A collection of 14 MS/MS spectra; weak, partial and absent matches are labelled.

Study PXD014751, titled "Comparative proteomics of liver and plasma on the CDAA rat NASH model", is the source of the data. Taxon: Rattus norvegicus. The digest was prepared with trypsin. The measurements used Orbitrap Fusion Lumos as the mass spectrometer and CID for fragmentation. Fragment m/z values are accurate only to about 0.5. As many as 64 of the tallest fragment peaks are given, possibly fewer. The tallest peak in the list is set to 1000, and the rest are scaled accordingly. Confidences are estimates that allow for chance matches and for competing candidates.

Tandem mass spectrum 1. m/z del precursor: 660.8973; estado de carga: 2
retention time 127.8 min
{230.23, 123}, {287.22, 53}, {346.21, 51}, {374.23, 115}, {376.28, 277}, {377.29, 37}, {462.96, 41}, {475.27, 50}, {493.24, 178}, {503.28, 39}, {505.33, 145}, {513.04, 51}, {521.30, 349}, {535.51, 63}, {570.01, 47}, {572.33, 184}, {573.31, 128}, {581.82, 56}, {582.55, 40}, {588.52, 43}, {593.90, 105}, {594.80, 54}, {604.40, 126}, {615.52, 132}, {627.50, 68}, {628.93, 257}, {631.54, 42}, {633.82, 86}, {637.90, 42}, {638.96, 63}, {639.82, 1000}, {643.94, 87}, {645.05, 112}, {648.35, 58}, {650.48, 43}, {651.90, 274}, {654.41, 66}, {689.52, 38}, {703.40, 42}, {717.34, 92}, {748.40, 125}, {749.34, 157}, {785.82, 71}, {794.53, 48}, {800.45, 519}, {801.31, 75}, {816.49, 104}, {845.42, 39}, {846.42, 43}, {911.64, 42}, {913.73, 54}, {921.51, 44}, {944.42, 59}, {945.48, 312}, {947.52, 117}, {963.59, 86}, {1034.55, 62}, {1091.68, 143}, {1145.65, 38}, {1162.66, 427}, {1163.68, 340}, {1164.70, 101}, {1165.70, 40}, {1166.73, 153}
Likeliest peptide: [+229.1629]-GSFPVVEK[+229.1629]
Chance of being right: 98%
Formula: C56[13C]8H103N11[15N]2O16
Cleavages seen: 7 of 7
Fragment assignments:
m/z 287.22: b1
m/z 346.21: a2
m/z 374.23: b2
m/z 376.28: y1
m/z 377.29: y1 isotope
m/z 493.24: a3
m/z 503.28: b3-H2O
m/z 505.33: y2
m/z 521.30: b3
m/z 604.40: y3
m/z 651.90: p-H2O^2
m/z 703.40: y4
m/z 717.34: b5
m/z 800.45: y5
m/z 801.31: y5 isotope
m/z 816.49: b6
m/z 945.48: b7
m/z 947.52: y6
m/z 1034.55: y7

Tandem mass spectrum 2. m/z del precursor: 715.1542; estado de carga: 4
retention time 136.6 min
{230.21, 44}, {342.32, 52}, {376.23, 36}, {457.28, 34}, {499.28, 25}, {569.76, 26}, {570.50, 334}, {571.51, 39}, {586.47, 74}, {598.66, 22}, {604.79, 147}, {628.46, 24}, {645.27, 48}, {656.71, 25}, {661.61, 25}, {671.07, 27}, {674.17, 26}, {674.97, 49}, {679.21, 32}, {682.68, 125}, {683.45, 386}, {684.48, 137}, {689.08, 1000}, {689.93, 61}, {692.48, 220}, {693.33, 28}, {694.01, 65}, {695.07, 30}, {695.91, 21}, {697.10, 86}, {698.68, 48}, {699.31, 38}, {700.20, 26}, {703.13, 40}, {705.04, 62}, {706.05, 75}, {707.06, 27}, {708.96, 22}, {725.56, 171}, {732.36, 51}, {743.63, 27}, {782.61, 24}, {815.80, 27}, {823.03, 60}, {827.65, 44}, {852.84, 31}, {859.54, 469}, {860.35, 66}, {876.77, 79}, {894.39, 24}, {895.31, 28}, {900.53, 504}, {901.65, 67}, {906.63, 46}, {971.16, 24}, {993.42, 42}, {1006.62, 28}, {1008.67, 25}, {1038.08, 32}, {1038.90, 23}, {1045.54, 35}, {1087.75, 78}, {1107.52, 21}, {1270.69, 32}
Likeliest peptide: no reliable match

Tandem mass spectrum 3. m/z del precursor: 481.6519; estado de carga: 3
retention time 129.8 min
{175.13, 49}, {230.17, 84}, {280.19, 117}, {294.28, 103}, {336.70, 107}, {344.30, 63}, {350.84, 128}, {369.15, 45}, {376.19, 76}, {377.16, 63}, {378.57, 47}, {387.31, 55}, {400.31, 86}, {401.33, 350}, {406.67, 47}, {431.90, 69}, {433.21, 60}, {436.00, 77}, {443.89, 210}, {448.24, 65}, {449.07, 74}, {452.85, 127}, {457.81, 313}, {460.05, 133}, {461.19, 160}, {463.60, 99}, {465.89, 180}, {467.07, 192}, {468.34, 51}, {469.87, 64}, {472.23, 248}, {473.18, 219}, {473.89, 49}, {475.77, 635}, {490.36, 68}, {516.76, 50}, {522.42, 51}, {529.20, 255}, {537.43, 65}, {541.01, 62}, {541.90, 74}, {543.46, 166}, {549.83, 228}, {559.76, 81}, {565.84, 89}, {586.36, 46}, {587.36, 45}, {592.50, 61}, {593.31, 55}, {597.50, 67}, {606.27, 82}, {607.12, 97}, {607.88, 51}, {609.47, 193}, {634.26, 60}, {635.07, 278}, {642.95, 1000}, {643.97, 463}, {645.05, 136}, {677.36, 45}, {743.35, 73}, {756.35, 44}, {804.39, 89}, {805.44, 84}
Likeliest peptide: [+229.1629]-K[+229.1629]ITLPSIGR
Chance of being right: 90%
Formula: C60[13C]8H121N15[15N]2O16
Cleavages seen: 7 of 8
Species: Rattus norvegicus
Fragment assignments:
m/z 175.13: y1
m/z 294.28: b1^2
m/z 350.84: b2^2
m/z 401.33: b3^2
m/z 457.81: b4^2
m/z 475.77: p-H2O^3
m/z 529.20: y5
m/z 549.83: b6^2
m/z 606.27: b7^2
m/z 635.07: b8^2
m/z 743.35: y7

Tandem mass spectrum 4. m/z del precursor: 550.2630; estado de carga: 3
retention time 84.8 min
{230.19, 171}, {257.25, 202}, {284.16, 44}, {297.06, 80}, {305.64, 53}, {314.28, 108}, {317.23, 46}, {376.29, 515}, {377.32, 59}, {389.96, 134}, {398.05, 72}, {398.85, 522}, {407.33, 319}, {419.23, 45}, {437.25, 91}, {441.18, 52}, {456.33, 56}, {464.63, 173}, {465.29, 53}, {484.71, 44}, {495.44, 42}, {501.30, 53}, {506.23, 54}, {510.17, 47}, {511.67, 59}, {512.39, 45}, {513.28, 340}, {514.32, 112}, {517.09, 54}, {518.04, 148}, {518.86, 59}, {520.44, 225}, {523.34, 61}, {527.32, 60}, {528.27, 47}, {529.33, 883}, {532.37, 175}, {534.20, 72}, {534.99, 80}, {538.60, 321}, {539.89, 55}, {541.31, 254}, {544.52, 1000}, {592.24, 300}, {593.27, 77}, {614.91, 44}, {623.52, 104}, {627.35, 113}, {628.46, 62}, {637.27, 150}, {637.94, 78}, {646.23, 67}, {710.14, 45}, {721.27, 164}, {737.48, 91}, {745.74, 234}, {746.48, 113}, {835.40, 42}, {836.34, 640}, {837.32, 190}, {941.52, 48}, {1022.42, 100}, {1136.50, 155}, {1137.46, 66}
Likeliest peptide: no confident match

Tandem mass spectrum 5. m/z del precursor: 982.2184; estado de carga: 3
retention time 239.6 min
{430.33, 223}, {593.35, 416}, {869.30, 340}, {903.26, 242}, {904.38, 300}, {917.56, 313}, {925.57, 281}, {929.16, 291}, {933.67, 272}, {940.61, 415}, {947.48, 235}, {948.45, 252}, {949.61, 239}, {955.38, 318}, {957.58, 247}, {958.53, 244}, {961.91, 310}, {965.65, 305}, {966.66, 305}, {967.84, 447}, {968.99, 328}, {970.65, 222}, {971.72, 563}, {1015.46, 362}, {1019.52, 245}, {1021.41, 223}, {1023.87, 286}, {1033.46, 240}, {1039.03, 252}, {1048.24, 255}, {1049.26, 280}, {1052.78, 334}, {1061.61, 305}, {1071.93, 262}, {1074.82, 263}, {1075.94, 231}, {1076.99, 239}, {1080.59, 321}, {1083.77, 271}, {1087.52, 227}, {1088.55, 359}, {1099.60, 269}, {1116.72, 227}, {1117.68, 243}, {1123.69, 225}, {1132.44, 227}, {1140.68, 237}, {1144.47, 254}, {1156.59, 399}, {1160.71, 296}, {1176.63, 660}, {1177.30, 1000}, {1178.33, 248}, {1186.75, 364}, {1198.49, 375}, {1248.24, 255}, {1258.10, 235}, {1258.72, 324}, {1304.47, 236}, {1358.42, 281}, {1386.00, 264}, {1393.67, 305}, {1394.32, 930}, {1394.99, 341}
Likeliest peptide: [+229.1629]-SLYPLTFTQVK[+229.1629]QYFGYVLYR
Chance of being right: 90%
Formula: C138[13C]8H216N28[15N]2O34
Cleavages seen: 13 of 19
Species: Rattus norvegicus
Fragment assignments:
m/z 430.33: b2
m/z 593.35: b3
m/z 869.30: b11^2
m/z 904.38: b6
m/z 917.56: y7
m/z 947.48: y13^2
m/z 1021.41: y14^2
m/z 1071.93: y15^2
m/z 1080.59: y8
m/z 1088.55: b14^2
m/z 1116.72: b15^2
m/z 1176.63: y17^2
m/z 1198.49: b16^2
m/z 1258.10: y18^2
m/z 1304.47: b18^2
m/z 1386.00: b19^2

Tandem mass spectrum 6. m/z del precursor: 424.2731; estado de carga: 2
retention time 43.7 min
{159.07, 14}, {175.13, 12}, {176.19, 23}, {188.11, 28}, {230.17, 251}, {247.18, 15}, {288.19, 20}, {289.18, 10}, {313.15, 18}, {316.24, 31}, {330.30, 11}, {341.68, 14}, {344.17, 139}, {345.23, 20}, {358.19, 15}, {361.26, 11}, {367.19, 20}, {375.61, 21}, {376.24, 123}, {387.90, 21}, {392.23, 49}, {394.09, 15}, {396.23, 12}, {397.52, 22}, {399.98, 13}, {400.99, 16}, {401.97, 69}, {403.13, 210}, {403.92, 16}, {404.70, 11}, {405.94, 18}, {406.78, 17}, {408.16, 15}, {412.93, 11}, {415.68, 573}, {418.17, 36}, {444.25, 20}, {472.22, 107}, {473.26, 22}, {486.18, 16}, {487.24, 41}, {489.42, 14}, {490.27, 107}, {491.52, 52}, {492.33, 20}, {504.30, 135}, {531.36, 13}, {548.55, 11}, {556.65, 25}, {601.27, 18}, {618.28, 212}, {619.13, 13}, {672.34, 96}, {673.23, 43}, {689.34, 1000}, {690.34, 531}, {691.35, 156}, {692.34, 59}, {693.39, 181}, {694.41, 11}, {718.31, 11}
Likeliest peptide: no confident match

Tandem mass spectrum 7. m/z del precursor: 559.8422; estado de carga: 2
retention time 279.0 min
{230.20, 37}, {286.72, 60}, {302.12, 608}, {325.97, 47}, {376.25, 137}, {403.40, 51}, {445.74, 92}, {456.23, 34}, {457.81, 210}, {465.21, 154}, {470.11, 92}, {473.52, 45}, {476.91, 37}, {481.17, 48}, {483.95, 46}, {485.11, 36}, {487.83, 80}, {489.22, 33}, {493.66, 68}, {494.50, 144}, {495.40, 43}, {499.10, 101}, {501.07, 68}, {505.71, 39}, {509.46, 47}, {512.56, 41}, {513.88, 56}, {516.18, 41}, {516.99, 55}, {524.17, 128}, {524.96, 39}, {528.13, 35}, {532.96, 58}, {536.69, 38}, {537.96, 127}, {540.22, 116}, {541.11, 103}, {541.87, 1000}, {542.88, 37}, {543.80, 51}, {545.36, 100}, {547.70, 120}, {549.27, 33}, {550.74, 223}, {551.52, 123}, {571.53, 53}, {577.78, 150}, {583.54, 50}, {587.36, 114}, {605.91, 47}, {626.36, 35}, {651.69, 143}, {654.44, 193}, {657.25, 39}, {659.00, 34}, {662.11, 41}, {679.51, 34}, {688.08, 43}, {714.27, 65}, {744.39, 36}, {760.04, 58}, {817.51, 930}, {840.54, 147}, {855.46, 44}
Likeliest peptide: not identified

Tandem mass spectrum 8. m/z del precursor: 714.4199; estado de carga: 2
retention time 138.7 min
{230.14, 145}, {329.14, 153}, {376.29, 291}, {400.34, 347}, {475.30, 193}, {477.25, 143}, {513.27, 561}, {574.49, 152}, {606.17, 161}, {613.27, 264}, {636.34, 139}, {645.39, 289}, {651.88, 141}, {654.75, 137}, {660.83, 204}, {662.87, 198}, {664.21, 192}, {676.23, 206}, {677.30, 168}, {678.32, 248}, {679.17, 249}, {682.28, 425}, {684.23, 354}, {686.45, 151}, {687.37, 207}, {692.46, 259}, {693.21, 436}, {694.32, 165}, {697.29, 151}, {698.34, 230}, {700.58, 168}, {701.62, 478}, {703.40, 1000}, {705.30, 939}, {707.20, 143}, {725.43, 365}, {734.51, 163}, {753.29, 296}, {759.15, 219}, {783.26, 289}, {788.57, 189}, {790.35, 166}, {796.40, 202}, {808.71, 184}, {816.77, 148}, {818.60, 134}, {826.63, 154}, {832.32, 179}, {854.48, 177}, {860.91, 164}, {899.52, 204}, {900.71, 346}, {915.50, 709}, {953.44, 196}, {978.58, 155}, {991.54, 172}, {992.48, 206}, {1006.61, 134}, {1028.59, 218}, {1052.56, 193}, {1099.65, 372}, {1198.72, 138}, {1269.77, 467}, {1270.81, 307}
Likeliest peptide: unassigned

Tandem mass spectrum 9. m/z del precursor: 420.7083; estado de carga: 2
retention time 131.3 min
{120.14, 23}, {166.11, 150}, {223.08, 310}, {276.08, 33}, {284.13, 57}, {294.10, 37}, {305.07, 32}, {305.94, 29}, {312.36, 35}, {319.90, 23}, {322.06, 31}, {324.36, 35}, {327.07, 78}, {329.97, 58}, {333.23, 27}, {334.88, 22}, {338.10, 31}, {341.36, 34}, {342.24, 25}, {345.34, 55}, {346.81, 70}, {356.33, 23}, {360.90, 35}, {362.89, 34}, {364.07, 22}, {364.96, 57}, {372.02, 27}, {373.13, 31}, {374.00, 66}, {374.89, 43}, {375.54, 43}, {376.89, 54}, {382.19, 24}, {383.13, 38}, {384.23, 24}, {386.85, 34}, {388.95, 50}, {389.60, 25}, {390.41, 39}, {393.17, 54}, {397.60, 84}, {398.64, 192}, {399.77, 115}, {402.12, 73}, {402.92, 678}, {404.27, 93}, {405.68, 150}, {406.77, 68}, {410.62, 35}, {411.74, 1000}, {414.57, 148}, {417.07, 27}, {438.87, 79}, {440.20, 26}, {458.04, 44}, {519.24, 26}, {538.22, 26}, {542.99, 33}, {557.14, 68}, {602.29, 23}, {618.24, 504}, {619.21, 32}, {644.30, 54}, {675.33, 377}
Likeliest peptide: unknown

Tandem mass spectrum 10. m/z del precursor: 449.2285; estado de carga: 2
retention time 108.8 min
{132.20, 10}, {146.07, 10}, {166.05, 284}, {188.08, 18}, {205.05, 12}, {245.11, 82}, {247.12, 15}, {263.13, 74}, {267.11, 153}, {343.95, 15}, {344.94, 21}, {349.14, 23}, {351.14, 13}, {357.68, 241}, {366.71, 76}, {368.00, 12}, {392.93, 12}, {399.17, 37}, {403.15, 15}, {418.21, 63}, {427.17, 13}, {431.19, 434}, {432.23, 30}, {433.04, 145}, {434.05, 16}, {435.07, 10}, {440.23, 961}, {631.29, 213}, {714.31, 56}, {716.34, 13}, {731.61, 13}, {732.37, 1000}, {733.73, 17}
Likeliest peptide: unidentified

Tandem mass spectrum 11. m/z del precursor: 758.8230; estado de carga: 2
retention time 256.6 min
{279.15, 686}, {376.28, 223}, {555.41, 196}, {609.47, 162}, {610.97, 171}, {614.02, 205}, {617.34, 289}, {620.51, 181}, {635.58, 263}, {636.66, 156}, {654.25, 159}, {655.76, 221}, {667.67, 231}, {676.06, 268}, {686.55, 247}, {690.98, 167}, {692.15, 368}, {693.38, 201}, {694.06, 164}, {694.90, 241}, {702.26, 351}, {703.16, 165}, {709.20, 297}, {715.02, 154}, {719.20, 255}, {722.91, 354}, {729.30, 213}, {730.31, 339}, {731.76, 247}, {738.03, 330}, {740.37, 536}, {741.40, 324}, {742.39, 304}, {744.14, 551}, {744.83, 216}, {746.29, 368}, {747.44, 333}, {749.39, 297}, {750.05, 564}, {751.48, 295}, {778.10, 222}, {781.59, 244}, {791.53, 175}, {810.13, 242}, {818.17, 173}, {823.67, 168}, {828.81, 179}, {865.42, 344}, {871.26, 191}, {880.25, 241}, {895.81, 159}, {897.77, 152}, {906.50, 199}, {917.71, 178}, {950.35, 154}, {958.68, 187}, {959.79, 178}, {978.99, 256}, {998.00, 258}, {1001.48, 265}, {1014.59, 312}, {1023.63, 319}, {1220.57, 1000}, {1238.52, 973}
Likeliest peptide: no peptide assigned

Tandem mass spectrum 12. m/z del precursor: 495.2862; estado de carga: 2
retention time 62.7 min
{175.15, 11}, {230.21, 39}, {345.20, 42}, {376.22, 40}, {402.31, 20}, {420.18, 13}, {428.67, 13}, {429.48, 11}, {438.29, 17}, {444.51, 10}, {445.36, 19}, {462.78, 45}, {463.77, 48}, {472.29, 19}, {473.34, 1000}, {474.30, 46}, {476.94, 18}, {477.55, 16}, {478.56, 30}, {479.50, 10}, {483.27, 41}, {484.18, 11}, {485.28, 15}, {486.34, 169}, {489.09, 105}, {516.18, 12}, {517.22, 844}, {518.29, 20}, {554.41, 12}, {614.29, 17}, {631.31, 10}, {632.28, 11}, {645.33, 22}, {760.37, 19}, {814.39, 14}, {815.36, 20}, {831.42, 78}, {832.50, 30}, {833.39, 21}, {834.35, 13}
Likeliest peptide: no confident match

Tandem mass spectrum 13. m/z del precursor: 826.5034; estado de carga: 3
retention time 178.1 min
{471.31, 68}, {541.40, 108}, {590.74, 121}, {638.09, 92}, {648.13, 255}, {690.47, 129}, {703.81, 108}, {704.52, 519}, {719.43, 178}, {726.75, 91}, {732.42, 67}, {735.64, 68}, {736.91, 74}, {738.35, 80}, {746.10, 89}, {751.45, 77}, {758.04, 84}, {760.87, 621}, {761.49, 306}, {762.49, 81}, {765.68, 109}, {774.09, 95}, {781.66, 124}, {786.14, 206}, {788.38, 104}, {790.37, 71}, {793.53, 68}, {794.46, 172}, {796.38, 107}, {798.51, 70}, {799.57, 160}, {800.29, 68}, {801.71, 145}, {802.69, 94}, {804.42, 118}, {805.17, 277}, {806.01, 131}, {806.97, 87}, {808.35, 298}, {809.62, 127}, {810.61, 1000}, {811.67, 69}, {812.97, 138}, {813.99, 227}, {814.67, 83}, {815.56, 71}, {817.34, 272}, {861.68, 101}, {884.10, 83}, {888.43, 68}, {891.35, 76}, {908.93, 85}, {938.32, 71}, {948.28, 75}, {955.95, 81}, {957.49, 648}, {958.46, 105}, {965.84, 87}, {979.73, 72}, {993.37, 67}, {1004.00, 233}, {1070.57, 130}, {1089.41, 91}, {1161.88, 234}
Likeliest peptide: [+229.1629]-AGIPK[+229.1629]GVVNILPGSGSLVGQR
Chance of being right: 90%
Formula: C105[13C]8H195N29[15N]2O30
Cleavages seen: 8 of 20
Fragment assignments:
m/z 471.31: b3
m/z 541.40: b7^2
m/z 648.13: b9^2
m/z 704.52: b10^2
m/z 760.87: b11^2
m/z 809.62: b12^2
m/z 955.95: y17^2
m/z 957.49: y10
m/z 958.46: y10 isotope
m/z 1004.00: y18^2
m/z 1070.57: y11
m/z 1089.41: y20^2

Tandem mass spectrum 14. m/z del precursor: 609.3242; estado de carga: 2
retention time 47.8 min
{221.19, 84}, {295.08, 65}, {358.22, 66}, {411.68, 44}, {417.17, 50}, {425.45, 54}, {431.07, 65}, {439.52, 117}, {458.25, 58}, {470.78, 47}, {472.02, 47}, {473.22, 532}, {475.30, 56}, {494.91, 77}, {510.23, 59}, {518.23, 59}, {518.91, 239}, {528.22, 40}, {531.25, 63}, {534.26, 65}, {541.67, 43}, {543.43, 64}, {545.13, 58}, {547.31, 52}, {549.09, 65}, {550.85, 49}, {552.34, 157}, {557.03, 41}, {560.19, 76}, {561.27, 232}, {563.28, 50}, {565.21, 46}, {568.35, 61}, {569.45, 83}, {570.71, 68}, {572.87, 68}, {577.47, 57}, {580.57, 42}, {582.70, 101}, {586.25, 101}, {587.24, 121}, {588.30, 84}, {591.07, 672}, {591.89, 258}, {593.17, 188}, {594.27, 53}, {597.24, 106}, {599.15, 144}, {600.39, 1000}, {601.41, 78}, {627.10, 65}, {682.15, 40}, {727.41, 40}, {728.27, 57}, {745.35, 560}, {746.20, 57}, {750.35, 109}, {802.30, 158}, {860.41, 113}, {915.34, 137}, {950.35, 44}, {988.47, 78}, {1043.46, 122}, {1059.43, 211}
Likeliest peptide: not identified